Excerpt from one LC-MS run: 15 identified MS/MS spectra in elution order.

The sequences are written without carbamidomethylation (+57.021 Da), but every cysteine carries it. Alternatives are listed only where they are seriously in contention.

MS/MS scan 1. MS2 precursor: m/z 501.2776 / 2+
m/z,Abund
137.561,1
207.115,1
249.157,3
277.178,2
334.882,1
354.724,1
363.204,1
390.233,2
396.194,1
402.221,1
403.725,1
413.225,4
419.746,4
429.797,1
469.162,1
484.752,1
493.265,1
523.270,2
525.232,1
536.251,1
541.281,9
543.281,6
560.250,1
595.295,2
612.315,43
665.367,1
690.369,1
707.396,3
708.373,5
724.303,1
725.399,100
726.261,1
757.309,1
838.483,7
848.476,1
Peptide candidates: {"YILAQHTR": 0.99}
Source protein: Copper transport protein (PDIGIT_LOCUS8110, A0A9W4UFH1)
Protein's organism: Periconia digitata
Annotation: y6 at 725.40 | y5 at 612.32 | y4 at 541.28 | y7 at 838.48 | b6-H2O at 708.37 | y3 at 413.23 | y7²⁺ at 419.75 | a2 at 249.16 | y6-H2O at 707.40 | y4-H2O at 523.27 | b3 at 390.23 | y5-NH3 at 595.30 | y6²⁺ at 363.20 | y3-NH3 at 396.19

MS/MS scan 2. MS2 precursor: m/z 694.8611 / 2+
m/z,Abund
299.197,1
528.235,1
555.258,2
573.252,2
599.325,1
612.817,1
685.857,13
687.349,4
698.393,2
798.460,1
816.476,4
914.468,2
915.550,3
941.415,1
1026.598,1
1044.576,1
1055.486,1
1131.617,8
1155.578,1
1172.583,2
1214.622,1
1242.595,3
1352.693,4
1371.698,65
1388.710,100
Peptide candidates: {"QESEVKEELVAK": 0.90}
Source protein: Mitochondrial glyco protein (PDIGIT_LOCUS12127, A0A9W4XSG3)
Protein's organism: Periconia digitata
Annotation: precursor at 1388.71 | precursor-H2O²⁺ at 685.86 | y10 at 1131.62 | y7 at 816.48 | y8 at 915.55 | b11 at 1242.60 | b5 at 573.25 | y9 at 1044.58 | y7-H2O at 798.46 | b9-NH3²⁺ at 528.24 | b8-H2O at 941.42 | b9-NH3 at 1055.49 | a11 at 1214.62 | y9-H2O at 1026.60 | b11-H2O²⁺ at 612.82

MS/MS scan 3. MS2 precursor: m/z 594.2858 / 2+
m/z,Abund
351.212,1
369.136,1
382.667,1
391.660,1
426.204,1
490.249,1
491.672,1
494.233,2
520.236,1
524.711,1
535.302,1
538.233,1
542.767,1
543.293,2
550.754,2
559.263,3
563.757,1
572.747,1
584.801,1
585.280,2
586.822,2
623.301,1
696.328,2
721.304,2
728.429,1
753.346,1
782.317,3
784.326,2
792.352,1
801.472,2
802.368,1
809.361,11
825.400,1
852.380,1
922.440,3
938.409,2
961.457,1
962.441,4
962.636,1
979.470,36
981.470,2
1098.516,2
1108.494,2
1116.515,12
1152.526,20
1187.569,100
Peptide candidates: {"AHGINCFVNR": 0.99}
Source protein: T-complex protein 1 subunit beta (PDIGIT_LOCUS14949, A0A9W4XRN8)
Protein's organism: Periconia digitata
Annotation: y8 at 979.47 | y9 at 1116.52 | y6 at 809.36 | y8-NH3 at 962.44 | y7 at 922.44 | b7-H2O at 782.32 | precursor-H2O²⁺ at 585.28 | y6-NH3 at 792.35 | y8²⁺ at 490.25 | y4 at 535.30

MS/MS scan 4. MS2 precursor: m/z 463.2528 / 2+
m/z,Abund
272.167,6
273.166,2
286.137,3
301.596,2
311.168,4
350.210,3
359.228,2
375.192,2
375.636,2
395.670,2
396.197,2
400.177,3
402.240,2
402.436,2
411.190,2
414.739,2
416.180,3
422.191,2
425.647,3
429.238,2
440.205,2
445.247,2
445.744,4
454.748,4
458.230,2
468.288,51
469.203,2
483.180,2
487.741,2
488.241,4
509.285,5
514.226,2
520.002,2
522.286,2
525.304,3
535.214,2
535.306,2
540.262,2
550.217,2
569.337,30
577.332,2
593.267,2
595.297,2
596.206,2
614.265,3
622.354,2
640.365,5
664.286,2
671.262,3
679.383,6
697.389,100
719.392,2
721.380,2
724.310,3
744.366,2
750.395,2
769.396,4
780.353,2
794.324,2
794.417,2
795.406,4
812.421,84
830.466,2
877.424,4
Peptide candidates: {"LDGATPVPR": 0.99}
Source protein: methionine--tRNA ligase (PDIGIT_LOCUS11859, A0A9W4UMK2)
Protein's organism: Periconia digitata
Annotation: y7 at 697.39 | y8 at 812.42 | y4 at 468.29 | y5 at 569.34 | y2 at 272.17 | y7-H2O at 679.38 | y6 at 640.37 | y8-NH3 at 795.41 | precursor-NH3²⁺ at 454.75 | b3 at 286.14 | y6-H2O at 622.35 | b5-H2O at 440.21 | b5 at 458.23 | y8-H2O at 794.42

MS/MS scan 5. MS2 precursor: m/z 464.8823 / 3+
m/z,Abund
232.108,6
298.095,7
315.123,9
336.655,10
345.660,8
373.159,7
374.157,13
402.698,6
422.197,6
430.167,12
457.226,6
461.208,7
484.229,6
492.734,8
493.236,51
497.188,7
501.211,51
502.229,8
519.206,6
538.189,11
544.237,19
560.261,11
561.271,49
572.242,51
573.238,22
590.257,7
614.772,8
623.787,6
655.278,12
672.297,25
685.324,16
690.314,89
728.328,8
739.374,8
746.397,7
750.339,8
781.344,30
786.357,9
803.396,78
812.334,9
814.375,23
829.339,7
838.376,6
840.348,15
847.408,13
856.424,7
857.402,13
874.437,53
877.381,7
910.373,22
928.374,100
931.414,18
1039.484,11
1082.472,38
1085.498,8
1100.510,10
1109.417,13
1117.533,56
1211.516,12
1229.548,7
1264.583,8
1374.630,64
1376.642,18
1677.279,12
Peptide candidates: {"QFDQAIEHYNK": 0.99}
Source protein: STI1 domain-containing protein (PDIGIT_LOCUS7499, A0A9W4UFL4)
Protein's organism: Periconia digitata
Annotation: y5 at 690.31 | y6 at 803.40 | y9 at 1117.53 | y7 at 874.44 | b4-H2O at 501.21 | y8-NH3²⁺ at 493.24 | b5-H2O at 572.24 | y4 at 561.27 | y5-H2O at 672.30 | b7-H2O at 814.38 | y4-NH3 at 544.24 | b6-H2O at 685.32 | y7-NH3 at 857.40 | internal EHY at 430.17 | y9-NH3 at 1100.51 | y5-H2O²⁺ at 336.66 | y6-NH3 at 786.36 | y8-H2O²⁺ at 492.73 | b10-H2O²⁺ at 614.77 | y5²⁺ at 345.66 | y10 at 1264.58 | y7-H2O at 856.42 | b5 at 590.26 | y10³⁺ at 422.20 | b4 at 519.21 | y10-H2O²⁺ at 623.79

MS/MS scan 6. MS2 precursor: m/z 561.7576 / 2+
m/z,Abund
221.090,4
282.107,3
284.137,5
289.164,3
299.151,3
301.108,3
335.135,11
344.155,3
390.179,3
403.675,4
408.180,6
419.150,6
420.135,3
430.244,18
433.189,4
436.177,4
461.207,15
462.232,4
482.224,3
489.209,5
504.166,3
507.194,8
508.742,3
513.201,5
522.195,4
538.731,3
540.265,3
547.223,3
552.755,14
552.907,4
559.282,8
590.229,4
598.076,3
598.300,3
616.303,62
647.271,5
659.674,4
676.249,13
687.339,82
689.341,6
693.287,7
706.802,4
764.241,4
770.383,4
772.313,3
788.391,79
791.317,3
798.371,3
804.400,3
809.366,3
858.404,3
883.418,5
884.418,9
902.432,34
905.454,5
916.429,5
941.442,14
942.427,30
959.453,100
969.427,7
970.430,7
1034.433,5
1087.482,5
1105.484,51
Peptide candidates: {"YGNTAGEPWK": 0.99}
Source protein: Rab GDP dissociation inhibitor (PDIGIT_LOCUS10676, A0A9W4XN06)
Protein's organism: Periconia digitata
Annotation: y9 at 959.45 | y6 at 687.34 | y7 at 788.39 | y5 at 616.30 | y8 at 902.43 | y9-NH3 at 942.43 | y3 at 430.24 | precursor-H2O²⁺ at 552.76 | y9-H2O at 941.44 | b7-NH3 at 676.25 | b3 at 335.14 | y8-H2O at 884.42 | y4 at 559.28 | b7 at 693.29 | b4-NH3 at 419.15 | internal PW at 284.14 | b5-H2O at 489.21 | b2 at 221.09 | y7-H2O at 770.38 | b4 at 436.18 | y5-H2O at 598.30 | b6-NH3 at 547.22 | b8-H2O at 772.31 | internal GNTA at 344.16

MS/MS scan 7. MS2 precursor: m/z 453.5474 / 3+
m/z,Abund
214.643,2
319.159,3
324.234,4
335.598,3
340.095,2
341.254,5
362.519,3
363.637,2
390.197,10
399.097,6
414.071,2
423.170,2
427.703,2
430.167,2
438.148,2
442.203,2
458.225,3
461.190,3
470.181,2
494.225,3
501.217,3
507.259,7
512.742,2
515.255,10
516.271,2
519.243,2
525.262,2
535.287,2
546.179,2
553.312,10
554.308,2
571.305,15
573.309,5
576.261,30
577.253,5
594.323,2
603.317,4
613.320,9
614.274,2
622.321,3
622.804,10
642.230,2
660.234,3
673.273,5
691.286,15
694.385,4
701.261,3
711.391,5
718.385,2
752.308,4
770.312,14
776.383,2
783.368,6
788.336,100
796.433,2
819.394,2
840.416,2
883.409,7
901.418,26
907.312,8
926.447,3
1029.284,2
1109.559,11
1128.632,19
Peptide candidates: {"DDVKLPDGEAGDK": 0.99}
Source protein: Eukaryotic translation initiation factor 5A (PDIGIT_LOCUS4281, A0A9W4UBJ8)
Protein's organism: Periconia digitata
Annotation: y8 at 788.34 | y6 at 576.26 | y9 at 901.42 | y7 at 691.29 | b5 at 571.31 | y4 at 390.20 | y10²⁺ at 515.26 | y9-H2O at 883.41 | y7-H2O at 673.27 | internal VKL at 341.25 | y12²⁺ at 622.32 | y3 at 319.16 | b4 at 458.23 | y5 at 519.24 | y9-H2O²⁺ at 442.20 | b8 at 840.42

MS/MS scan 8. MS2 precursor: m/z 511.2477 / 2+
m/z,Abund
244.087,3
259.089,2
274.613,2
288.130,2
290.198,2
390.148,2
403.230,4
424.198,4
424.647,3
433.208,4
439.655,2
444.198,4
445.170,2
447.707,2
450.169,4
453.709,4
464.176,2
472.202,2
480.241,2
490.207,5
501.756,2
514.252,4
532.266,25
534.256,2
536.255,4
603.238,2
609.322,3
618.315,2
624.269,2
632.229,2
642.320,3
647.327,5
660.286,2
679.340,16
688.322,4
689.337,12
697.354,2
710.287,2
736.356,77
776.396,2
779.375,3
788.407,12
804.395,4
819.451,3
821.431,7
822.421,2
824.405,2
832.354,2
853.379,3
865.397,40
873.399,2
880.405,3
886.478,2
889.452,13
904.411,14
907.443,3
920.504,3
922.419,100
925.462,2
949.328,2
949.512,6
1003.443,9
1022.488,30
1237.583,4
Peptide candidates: {"VGEGFEEVR": 0.99}
Source protein: MaoC-like domain-containing protein (PDIGIT_LOCUS13704, A0A9W4UR25)
Protein's organism: Periconia digitata
Annotation: y8 at 922.42 | y6 at 736.36 | y7 at 865.40 | y4 at 532.27 | y5 at 679.34 | y8-H2O at 904.41 | y3 at 403.23 | y7-H2O²⁺ at 424.20 | y4-H2O at 514.25 | y7²⁺ at 433.21 | internal EE at 259.09

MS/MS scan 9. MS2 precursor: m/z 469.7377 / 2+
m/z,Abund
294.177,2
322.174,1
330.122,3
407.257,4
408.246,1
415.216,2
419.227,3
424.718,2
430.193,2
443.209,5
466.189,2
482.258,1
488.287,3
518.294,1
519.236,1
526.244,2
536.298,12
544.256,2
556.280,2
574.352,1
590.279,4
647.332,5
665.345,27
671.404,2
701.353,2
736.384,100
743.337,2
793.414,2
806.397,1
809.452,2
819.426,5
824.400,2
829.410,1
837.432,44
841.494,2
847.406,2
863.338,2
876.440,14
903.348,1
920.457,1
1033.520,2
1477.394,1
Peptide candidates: {"TTAEELFK": 0.99}
Source protein: Activator of Hsp90 ATPase AHSA1-like N-terminal domain-containing protein (PDIGIT_LOCUS3480, A0A9W4XG41)
Protein's organism: Periconia digitata
Annotation: y6 at 736.38 | y7 at 837.43 | y5 at 665.35 | y4 at 536.30 | y5-H2O at 647.33 | internal AEEL at 443.21 | y7-H2O at 819.43 | y3 at 407.26 | y7²⁺ at 419.23 | y2 at 294.18 | y4-H2O at 518.29

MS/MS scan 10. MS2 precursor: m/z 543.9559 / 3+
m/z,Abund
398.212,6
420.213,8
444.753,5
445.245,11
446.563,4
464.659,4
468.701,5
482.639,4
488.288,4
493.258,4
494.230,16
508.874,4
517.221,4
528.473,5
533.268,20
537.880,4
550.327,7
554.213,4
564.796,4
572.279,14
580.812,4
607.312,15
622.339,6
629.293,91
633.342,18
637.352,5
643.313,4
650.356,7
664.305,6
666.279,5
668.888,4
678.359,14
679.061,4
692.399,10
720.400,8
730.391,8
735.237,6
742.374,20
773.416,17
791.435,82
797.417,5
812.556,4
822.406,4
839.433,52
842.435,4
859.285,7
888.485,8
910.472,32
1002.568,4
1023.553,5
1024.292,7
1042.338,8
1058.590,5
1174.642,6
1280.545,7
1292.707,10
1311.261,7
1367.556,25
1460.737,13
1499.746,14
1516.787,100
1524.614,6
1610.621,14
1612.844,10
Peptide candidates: {"LGGELHLAPIGNEPGR": 0.99}
Source protein: S-adenosyl-L-methionine-dependent methyltransferase (PDIGIT_LOCUS5236, A0A9W4UC43)
Protein's organism: Periconia digitata
Annotation: y15 at 1516.79 | y6 at 629.29 | b8 at 791.44 | y8 at 839.43 | y9 at 910.47 | y7 at 742.37 | b8-H2O at 773.42 | b6 at 607.31 | y5 at 572.28 | y15-NH3 at 1499.75 | b7 at 720.40 | b9 at 888.49 | y14²⁺ at 730.39 | b9²⁺ at 444.75 | b11 at 1058.59 | y12²⁺ at 637.35 | y10 at 1023.55 | y8-NH3 at 822.41 | y11²⁺ at 580.81

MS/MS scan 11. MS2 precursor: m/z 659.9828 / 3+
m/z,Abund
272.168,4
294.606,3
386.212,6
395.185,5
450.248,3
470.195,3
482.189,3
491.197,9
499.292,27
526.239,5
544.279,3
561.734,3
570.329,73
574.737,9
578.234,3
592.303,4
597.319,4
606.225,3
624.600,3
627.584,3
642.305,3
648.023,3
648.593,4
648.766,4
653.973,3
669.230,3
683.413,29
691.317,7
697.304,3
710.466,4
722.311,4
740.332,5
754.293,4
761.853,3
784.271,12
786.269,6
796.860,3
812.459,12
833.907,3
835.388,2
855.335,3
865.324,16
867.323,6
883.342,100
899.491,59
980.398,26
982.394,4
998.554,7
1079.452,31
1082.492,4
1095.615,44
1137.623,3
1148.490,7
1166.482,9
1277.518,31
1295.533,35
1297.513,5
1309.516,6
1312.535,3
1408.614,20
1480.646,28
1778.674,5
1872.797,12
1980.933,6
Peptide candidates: {"EDGHTEDVPVSELALNPR": 0.99}
Source protein: EF-hand domain-containing protein (PDIGIT_LOCUS15323, A0A9W4UTV9)
Protein's organism: Periconia digitata
Annotation: b8 at 883.34 | y5 at 570.33 | y8 at 899.49 | y10 at 1095.62 | b12 at 1295.53 | b10 at 1079.45 | b12-H2O at 1277.52 | y6 at 683.41 | y4 at 499.29 | b9 at 980.40 | b13 at 1408.61 | b8-H2O at 865.32 | y7 at 812.46 | b7 at 784.27 | b11-H2O²⁺ at 574.74 | b11 at 1166.48 | y9 at 998.55 | b11-H2O at 1148.49 | y3 at 386.21 | b14²⁺ at 740.33 | y2 at 272.17 | internal PVSELA at 597.32 | y8²⁺ at 450.25 | precursor-H2O³⁺ at 653.97 | b6 at 669.23 | b15²⁺ at 796.86

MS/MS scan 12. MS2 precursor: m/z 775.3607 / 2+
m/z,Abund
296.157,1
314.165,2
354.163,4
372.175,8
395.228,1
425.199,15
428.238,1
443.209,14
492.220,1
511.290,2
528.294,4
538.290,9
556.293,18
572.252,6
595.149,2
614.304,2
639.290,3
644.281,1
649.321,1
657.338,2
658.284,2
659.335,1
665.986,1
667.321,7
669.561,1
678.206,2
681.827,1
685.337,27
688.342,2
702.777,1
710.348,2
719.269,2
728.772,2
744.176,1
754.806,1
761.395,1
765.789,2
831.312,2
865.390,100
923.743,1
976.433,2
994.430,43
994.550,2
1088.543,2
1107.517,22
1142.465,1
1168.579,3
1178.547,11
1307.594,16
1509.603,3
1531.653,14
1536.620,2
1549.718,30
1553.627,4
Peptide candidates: {"EIEALEPEFEESK": 0.99}
Source protein: Dynamin-type G domain-containing protein (PDIGIT_LOCUS5686, A0A9W4XIA1)
Protein's organism: Periconia digitata
Annotation: y7 at 865.39 | y8 at 994.43 | precursor at 1549.72 | b6 at 685.34 | y9 at 1107.52 | b5 at 556.29 | y11 at 1307.59 | b4-H2O at 425.20 | b4 at 443.21 | y10 at 1178.55 | b5-H2O at 538.29 | b3 at 372.18 | b6-H2O at 667.32 | b3-H2O at 354.16 | y5 at 639.29 | a6 at 657.34 | y8-H2O at 976.43 | y4 at 492.22

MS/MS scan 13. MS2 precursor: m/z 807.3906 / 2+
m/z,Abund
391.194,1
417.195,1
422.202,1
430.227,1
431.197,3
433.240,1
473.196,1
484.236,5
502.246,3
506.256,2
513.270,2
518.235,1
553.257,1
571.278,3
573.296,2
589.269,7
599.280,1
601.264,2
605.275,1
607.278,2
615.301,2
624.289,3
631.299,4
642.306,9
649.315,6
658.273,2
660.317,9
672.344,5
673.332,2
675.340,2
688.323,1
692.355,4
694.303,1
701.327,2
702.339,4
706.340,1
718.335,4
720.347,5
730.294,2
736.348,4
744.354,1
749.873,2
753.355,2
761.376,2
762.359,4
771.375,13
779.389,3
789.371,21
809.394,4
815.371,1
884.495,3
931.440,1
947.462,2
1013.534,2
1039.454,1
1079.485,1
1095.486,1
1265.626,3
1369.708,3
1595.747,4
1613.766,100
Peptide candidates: {"DEVEQELVHLGSMK": 0.90}
Source protein: Ras-GAP domain-containing protein (PDIGIT_LOCUS7701, A0A9W4XK75)
Protein's organism: Periconia digitata
Annotation: precursor at 1613.77 | b12-NH3²⁺ at 660.32 | y6 at 672.34 | y12 at 1369.71 | y8 at 884.50 | y9 at 1013.53 | b6 at 730.29 | y13²⁺ at 749.87 | y4 at 422.20 | b9 at 1079.49

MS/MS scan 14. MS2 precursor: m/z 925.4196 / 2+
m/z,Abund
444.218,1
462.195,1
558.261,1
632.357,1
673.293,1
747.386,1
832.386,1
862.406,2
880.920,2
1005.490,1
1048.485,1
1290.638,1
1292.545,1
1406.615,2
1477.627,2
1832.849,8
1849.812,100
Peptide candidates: {"GPFAANDEWDDSDLIGK": 0.90}
Source protein: C3H1-type domain-containing protein (PDIGIT_LOCUS8598, A0A9W4UGG2)
Protein's organism: Periconia digitata
Annotation: precursor at 1849.81 | y8 at 862.41 | y13 at 1477.63 | y12 at 1406.62 | y9 at 1048.49 | b7 at 673.29 | b5 at 444.22 | y6 at 632.36 | y7 at 747.39 | b6 at 558.26 | y11 at 1292.55

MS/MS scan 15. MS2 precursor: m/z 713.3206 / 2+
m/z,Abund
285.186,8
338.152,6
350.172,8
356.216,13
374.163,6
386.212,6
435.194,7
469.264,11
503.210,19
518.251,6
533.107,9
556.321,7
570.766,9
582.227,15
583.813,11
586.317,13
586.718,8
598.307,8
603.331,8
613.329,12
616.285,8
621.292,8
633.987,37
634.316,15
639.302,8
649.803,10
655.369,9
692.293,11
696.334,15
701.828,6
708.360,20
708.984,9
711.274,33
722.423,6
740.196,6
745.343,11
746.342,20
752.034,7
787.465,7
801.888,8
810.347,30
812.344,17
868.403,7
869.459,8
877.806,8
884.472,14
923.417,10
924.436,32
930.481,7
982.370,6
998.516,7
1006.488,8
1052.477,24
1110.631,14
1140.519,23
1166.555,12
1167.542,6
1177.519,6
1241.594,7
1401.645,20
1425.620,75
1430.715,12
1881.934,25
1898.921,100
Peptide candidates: {"EMLELVEM(+15.99)EMR": 0.90, "EMLELVEMEM(+15.99)R": 0.05}
The site of the modification is ambiguous.
Source protein: Elongation factor Tu (PDIGIT_LOCUS14500, A0A9W4UT17)
Protein's organism: Periconia digitata
Annotation for the leading candidate: precursor at 1425.62 | y5 at 711.27 | y6 at 810.35 | y8 at 1052.48 | y6-CH4SO at 746.34 | b4 at 503.21 | y4 at 582.23 | y7 at 923.42 | b5 at 616.29 | y3 at 435.19 | b3 at 374.16

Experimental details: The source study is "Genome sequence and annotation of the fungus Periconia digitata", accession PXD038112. The sample under study is from Periconia digitata. Mycelium ground in liquid nitrogen, sequential Tris/NaCl/urea/guanidine extraction, reduction, alkylation, trypsin digestion, C18 cleanup; nanoUHPLC timsTOF Pro PASEF DDA, Aurora C18 column, 57 min gradient. enzyme=trypsin. MS instrument: timsTOF Pro.